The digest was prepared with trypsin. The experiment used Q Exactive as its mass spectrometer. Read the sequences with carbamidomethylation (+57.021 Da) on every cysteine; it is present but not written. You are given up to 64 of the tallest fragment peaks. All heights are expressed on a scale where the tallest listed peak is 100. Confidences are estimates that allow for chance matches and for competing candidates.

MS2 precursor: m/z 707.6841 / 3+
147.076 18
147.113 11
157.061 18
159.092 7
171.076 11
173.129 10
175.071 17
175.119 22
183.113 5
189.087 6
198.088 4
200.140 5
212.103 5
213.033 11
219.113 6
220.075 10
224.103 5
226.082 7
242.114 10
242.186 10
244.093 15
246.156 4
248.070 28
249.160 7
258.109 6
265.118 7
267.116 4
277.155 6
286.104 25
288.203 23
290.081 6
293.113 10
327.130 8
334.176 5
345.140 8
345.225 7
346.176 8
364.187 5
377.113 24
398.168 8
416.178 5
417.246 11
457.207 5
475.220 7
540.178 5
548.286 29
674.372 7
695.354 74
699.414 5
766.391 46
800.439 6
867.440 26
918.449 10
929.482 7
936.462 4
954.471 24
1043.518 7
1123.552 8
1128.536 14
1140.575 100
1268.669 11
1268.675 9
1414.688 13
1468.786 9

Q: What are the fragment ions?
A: 175.119: y1+, 220.075: a2+, 246.156: y2+, 248.070: b2+, 345.225: y3+, 346.176: YIS-H2O internal, 364.187: YIS internal, 377.113: b3+, 540.178: b4+, 800.439: y7+, 929.482: y8+, 1043.518: y9+, 1123.552: y10-NH3+, 1140.575: y10+, 1268.669: y11+, 1468.786: y13+

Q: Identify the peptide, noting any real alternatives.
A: SCEYISLKPNENNNIVAR
Match confidence: 0.99

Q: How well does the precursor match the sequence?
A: The expected m/z is 707.6846, making the error -0.7 ppm.

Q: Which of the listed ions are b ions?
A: b2, b3 and b4.

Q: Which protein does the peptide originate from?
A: DNA-directed RNA polymerase II subunit RPB9, putative (PF3D7_0110400, Q8I241), residues 31 to 48.

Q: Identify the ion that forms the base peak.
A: The ion y10+ accounts for m/z 1140.575: the last 10 residues (PNENNNIVAR), charge 1+.